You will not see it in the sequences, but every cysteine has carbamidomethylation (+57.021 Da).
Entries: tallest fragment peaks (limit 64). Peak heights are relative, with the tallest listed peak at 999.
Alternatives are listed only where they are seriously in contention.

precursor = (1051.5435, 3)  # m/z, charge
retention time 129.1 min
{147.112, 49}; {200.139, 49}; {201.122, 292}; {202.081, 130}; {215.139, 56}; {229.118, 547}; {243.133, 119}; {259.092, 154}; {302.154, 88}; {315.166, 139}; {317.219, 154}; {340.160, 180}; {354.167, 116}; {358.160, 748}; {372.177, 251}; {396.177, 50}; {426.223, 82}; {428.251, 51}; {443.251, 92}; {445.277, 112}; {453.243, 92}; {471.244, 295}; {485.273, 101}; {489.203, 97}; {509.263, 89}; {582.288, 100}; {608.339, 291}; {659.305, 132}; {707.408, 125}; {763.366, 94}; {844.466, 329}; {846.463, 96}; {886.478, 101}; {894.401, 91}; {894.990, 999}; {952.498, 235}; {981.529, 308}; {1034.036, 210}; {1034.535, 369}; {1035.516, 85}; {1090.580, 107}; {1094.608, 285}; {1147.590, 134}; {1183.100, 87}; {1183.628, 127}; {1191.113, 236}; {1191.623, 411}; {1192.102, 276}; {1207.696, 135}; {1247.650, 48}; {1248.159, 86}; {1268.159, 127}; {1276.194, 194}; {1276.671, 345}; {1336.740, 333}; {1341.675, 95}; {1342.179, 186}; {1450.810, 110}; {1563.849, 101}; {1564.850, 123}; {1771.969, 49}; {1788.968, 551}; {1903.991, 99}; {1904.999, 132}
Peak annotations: 894.99 is y15^2; 358.16 is b3; 1788.97 is y15; 229.12 is b2; 1191.62 is y20^2 M+1; 1034.54 is y17^2 M+1; 1336.74 is y11; 844.47 is y7; 981.53 is y8; 471.24 is b4; 201.12 is a2; 608.34 is y5; 1094.61 is y9; 372.18 is int EEL; 1191.11 is y20^2; 952.50 is y16^2; 1034.04 is y17^2; 1342.18 is y23^2 M+1; 340.16 is int PQN; 259.09 is int EE; 317.22 is y3; 315.17 is int LSN; 1207.70 is y10; 1147.59 is y19^2; 1905.00 is y16 M+1; 659.31 is b6; 202.08 is int SN; 707.41 is y6; 1564.85 is y13 M+1; 243.13 is int EL; 354.17 is int EEL-18; 445.28 is y4; 1090.58 is y18^2; 1563.85 is y13; 886.48 is y15-17^2; 582.29 is int PQNIE; 1903.99 is y16; 846.46 is y14^2; 1341.68 is y23^2; 443.25 is a4; 453.24 is int PQNI; 302.15 is int LMG; 1248.16 is y21^2 M+1; 215.14 is int EL-28; 428.25 is y4-17; 147.11 is y1; 1247.65 is y21^2
Call: VEELMGLSNLYDPQNIEILHHVYQGLK
Estimated probability: 0.99
Monoisotopic mass: 3151.6012 Da; Share of listed intensity explained: 83%; Cleavages seen: 22 of 26; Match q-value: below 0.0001; Protein: Protein translocase subunit SecA (secA, Q6MR29); Position in protein: 271-297; Species: Bdellovibrio bacteriovorus; Measured neutral mass: 3151.609 Da; Residues whose order the peaks leave open: V1-E2, M5-G6, N15-I16, G25-L26

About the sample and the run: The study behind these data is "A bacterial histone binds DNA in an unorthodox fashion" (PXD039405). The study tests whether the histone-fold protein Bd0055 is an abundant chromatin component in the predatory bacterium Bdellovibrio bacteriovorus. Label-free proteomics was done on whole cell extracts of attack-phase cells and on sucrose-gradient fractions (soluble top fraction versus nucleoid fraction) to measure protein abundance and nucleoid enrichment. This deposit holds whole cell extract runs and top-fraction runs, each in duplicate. The digesting enzyme was trypsin. MS2 fragmentation method: HCD.